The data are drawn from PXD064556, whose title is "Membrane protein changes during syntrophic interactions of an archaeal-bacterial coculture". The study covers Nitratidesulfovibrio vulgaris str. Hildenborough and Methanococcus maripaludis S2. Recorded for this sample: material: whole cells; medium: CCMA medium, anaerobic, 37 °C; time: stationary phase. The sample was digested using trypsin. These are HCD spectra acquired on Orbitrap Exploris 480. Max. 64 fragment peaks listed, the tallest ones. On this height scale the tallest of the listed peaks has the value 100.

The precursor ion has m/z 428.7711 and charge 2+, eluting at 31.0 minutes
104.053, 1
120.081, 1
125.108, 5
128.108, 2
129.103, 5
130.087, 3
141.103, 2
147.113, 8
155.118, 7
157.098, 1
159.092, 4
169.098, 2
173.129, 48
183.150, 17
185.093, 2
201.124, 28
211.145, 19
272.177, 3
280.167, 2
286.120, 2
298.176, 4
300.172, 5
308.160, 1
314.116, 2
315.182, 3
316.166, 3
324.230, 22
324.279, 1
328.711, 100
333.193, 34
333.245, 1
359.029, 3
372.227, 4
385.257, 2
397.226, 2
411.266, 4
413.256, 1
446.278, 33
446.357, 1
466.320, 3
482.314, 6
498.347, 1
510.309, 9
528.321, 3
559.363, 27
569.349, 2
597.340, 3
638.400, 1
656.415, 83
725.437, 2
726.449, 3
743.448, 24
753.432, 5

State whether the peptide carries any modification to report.
Negative.

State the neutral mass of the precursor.
855.528 Da, where the mass equals 2 times (m/z − 1.00728).

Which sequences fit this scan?
1. LSPLLWK, 0.99

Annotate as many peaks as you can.
y1: 147.11
y2: 333.19
y3: 446.28
y4: 559.36
y5: 656.42
y5++: 328.71
y6: 743.45
y6++: 372.23
b2: 201.12
b3: 298.18
b4: 411.27
y1-H2O: 129.10
y1-NH3: 130.09
y2-H2O: 315.18
y2-NH3: 316.17
y6-H2O: 725.44
b3-H2O: 280.17
a2: 173.13
int SP-CO: 157.10
int PL-CO: 183.15
int SP: 185.09
int PL: 211.15
int LW-CO: 272.18
int LW: 300.17
int PLL: 324.23
int LLW: 413.26
int PLLW: 510.31
immonium W: 159.09

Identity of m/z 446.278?
The peak at m/z 446.278 is y3: the last 3 residues (LWK), charge 1+.

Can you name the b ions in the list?
b2, b3 and b4.